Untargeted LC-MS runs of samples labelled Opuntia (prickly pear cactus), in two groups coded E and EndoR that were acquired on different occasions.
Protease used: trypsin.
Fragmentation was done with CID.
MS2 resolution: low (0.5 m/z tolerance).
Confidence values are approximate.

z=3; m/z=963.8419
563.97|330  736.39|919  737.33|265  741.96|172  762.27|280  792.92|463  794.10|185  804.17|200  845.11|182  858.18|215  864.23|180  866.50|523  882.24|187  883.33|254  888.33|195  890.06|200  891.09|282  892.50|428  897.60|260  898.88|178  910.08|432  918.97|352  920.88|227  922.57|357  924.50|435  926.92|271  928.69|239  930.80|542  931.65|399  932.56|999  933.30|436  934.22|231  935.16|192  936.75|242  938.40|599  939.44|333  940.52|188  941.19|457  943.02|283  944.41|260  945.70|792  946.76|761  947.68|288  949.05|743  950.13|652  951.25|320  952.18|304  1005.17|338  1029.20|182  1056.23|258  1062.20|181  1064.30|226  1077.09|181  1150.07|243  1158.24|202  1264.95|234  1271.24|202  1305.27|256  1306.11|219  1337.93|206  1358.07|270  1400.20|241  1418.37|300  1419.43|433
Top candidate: LTPQSLELFEFLPQAIQEQLM(+15.99)LER
Confidence: 90%
Monoisotopic mass: 2888.4994 Da | Explained intensity: 13% | Neutral mass: 2888.504 Da | Order taken from the database: L1-F9, P13-E23
Annotation:
563.97|330 [?]  736.39|919 [y12 2+]  737.33|265 [?]  741.96|172 [?]  762.27|280 [?]  792.92|463 [y13 2+]  794.10|185 [?]  804.17|200 [?]  845.11|182 [?]  858.18|215 [?]  864.23|180 [?]  866.50|523 [y14 2+]  882.24|187 [?]  883.33|254 [?]  888.33|195 [?]  890.06|200 [?]  891.09|282 [?]  892.50|428 [?]  897.60|260 [?]  898.88|178 [?]  910.08|432 [?]  918.97|352 [?]  920.88|227 [?]  922.57|357 [?]  924.50|435 [?]  926.92|271 [?]  928.69|239 [?]  930.80|542 [y15 2+]  931.65|399 [?]  932.56|999 [?]  933.30|436 [?]  934.22|231 [?]  935.16|192 [?]  936.75|242 [?]  938.40|599 [?]  939.44|333 [?]  940.52|188 [?]  941.19|457 [?]  943.02|283 [?]  944.41|260 [?]  945.70|792 [?]  946.76|761 [?]  947.68|288 [?]  949.05|743 [?]  950.13|652 [?]  951.25|320 [?]  952.18|304 [?]  1005.17|338 [?]  1029.20|182 [?]  1056.23|258 [?]  1062.20|181 [?]  1064.30|226 [?]  1077.09|181 [?]  1150.07|243 [?]  1158.24|202 [?]  1264.95|234 [?]  1271.24|202 [?]  1305.27|256 [?]  1306.11|219 [?]  1337.93|206 [?]  1358.07|270 [b23 2+]  1400.20|241 [?]  1418.37|300 [?]  1419.43|433 [?]